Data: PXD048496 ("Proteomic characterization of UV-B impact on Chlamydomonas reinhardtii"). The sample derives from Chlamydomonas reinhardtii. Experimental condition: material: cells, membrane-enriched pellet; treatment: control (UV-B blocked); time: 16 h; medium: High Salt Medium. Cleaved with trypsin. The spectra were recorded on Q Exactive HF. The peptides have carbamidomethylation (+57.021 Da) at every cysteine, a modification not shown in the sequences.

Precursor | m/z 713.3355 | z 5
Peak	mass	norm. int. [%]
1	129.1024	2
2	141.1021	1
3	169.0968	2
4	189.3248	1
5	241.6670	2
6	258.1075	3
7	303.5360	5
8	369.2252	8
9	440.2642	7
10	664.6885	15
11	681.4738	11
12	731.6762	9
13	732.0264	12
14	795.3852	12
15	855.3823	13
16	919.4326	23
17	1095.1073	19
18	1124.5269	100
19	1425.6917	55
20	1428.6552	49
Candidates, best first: {"KAEAADKAEDAEAQPAEGAEGAEAKPESGGEGAAPPR": 0.60}
Measured neutral mass: 3561.641 Da
Annotation:
- y(12), 1124.5269
- b(14), 1428.6552
- y(20)²⁺, 919.4326
- y(3), 369.2252
- y(4), 440.2642
- int AAD, 258.1075
- int PA, 169.0968
- int PA-CO, 141.1021